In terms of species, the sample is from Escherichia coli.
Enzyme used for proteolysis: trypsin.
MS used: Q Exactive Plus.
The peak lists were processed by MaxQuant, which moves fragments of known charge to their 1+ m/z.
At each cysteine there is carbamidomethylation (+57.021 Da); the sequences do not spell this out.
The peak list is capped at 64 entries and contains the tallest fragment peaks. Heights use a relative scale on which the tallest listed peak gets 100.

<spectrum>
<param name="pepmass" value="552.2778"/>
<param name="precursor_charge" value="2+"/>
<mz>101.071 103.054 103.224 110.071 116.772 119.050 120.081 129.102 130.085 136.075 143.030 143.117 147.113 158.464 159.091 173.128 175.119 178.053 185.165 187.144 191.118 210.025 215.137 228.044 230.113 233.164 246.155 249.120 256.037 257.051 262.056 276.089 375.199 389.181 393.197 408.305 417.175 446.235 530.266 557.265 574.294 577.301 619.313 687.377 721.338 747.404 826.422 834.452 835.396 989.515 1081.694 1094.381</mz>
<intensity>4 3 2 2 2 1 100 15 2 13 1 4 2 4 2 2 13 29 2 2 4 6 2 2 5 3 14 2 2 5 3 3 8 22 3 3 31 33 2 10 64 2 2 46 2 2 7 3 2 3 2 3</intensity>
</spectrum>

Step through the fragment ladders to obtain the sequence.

The precursor is at m/z 552.2778, its charge is 2+, and its neutral mass is 1102.541 Da.

y series from the C-terminal end, starting value H2O + H+ (19.018):
y1 175.119: +156.101 = R
y2 246.155: +71.036 = A
y3 375.199: +129.044 = E
y4 446.235: +71.036 = A
y5 574.294: +128.059 = Q
y6 687.377: +113.083 = L/I
y7 834.452: +147.075 = F
Last y ion to MH+: 269.10 = residues not identified by this step

Start at 1.007 (a proton) and follow the b series from the N-terminus:
b 417.175: +416.168 = residues not identified by this step
b 530.266: +113.091 = L/I

What the steps support is (269.10 Da)FLQAEAR; they leave the rest open. L = Leu or Ile.

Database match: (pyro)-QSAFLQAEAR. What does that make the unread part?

269.10: (pyro)-QSA, 269.101 by calculation
Whole peptide: calculated 1102.541 Da, measured 1102.541.

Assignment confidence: 99%
Fragment assignments: immonium F = 120.081; y5 = 574.294; y6 = 687.377; y4 = 446.235; b4 = 417.175; a4 = 389.181; y2 = 246.155; y1 = 175.119; y5-NH3 = 557.265; y3 = 375.199; immonium Q = 101.071; y7 = 834.452; b5 = 530.266